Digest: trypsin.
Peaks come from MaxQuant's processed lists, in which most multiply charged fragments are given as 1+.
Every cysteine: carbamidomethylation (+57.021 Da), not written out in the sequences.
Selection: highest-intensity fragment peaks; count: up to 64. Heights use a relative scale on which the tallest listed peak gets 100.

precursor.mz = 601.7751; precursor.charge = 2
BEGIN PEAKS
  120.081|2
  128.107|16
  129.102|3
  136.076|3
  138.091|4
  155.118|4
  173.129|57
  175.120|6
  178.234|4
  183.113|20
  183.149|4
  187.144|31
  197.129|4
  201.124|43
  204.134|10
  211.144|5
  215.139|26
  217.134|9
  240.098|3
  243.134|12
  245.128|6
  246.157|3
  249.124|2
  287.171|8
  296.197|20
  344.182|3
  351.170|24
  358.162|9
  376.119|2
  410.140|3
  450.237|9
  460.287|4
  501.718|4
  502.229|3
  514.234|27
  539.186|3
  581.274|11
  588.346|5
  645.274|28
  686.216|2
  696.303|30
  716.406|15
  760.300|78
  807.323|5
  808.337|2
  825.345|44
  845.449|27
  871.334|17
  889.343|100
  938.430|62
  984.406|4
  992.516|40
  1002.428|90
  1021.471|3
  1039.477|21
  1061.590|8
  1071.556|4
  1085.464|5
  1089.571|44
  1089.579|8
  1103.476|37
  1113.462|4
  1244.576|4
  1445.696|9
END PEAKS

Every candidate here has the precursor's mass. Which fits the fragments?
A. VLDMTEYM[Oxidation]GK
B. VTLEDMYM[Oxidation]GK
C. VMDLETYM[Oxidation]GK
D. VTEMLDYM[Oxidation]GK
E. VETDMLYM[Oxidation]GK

Selected: B, VTLEDMYM[Oxidation]GK.

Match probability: 0.99
Annotation: 889.343 is y7 | 1002.428 is y8 | 760.300 is y6 | 938.430 is y8-CH4SO | 173.129 is a2 | 825.345 is y7-CH4SO | 201.124 is b2 | 1103.476 is y9 | 187.144 is internal TL-CO | 696.303 is y6-CH4SO | 645.274 is y5 | 514.234 is y4 | 215.139 is internal TL | 351.170 is y3 | 1039.477 is y9-CH4SO | 296.197 is b3-H2O | 183.113 is b2-H2O | 871.334 is y7-H2O | 243.134 is internal LE | 581.274 is y5-CH4SO | 204.134 is y2 | 450.237 is y4-CH4SO | 358.162 is internal LED | 287.171 is y3-CH4SO | 1085.464 is y9-H2O | 501.718 is y8 2+ | 197.129 is internal TL-H2O | 410.140 is internal DMY | 344.182 is internal TLE | 136.076 is imm Y | 129.102 is y1-H2O | 376.119 is internal EDM